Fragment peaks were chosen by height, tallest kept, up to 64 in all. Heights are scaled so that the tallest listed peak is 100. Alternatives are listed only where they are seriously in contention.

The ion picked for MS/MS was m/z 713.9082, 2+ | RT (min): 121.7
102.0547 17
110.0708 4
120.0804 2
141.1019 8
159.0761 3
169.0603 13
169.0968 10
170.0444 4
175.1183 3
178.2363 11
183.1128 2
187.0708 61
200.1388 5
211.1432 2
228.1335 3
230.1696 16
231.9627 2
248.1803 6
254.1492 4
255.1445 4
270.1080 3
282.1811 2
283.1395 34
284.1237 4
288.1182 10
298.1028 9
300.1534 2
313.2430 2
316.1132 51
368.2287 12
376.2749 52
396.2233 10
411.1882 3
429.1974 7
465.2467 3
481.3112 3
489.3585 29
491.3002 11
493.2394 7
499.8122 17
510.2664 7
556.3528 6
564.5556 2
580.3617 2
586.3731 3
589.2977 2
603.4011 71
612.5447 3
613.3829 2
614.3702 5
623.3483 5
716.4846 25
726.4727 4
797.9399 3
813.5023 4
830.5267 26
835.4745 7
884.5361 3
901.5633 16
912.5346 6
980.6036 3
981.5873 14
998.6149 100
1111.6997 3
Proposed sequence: [+42.0106]-SGELPANINIK[+229.1629]
Certainty: almost certain
Modifications: acetylation on the N-terminus and a TMT 6/10/11-plex tag on K11 | Theoretical neutral mass: 1425.8030 Da | Matched intensity: 85% | Taxon: Felis catus
Matched peaks: 102.0547 -> a1 | 141.1019 -> PA-CO internal | 159.0761 -> a2 | 169.0603 -> b2-H2O | 169.0968 -> PA internal | 187.0708 -> b2 | 200.1388 -> NI-CO internal | 211.1432 -> LP internal | 228.1335 -> NI internal | 230.1696 -> intact tag | 282.1811 -> LPA internal | 283.1395 -> PAN internal | 288.1182 -> a3 | 298.1028 -> b3-H2O | 300.1534 -> GEL internal | 316.1132 -> b3 | 376.2749 -> y1 | 396.2233 -> LPAN internal | 411.1882 -> b4-H2O | 429.1974 -> b4 | 489.3585 -> y2 | 491.3002 -> y7-NH3++ | 499.8122 -> y7++ | 510.2664 -> PANIN internal | 556.3528 -> y8++ | 586.3731 -> y3-NH3 | 603.4011 -> y3 | 623.3483 -> PANINI internal | 716.4846 -> y4 | 813.5023 -> y5-NH3 | 830.5267 -> y5 | 884.5361 -> y6-NH3 | 901.5633 -> y6 | 981.5873 -> y7-NH3 | 998.6149 -> y7 | 1111.6997 -> y8

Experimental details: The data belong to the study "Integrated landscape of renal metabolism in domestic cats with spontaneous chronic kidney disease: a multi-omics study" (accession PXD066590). The sample was obtained from Felis catus. Sample conditions: material: kidney cortex. The digesting enzyme was trypsin. What were the spectra measured on? Orbitrap Fusion Lumos.